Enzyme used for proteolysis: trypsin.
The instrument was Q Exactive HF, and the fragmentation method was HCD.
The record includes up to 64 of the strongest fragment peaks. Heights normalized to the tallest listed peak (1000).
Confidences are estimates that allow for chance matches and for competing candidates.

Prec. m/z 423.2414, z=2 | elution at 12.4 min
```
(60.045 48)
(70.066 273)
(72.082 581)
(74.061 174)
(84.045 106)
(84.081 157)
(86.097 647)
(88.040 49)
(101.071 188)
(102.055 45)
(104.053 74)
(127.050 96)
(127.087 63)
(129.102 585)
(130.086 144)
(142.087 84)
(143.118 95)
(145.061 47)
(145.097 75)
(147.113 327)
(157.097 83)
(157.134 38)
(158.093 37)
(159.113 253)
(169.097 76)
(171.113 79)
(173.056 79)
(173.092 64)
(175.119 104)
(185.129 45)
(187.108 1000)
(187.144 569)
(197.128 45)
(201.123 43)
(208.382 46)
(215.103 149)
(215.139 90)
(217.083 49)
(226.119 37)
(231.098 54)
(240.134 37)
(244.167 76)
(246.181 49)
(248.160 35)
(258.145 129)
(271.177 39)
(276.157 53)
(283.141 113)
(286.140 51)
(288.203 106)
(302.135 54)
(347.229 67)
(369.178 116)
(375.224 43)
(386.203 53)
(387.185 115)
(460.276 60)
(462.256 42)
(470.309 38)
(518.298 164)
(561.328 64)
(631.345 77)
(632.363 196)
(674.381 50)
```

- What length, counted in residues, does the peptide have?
  Its length is 8 residues.

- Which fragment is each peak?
    147.113 y1 +K
  276.157 y2 +E
  460.276 y4 +AL
  187.108 b2 +SV
  386.203 b4 +QA
  129.102 y1-H2O
  130.086 y1-NH3
  258.145 y2-H2O
  169.097 b2-H2O
  369.178 b4-NH3
  60.045 a1
  159.113 a2
  157.134 int AL-CO
  185.129 int AL
  72.082 immonium V
  84.045 immonium E-H2O
  84.081 immonium K-NH3
  86.097 immonium L/I
  101.071 immonium Q
  102.055 immonium E

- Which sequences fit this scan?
  SVQAALEK (95%)

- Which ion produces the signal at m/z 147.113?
  The m/z 147.113 peak is y1, meaning the last residue (K), charge 1+.

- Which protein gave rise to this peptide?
  Enoyl-CoA hydratase 1 (ECH1, A0ABI8AAK7), residues 302 to 309.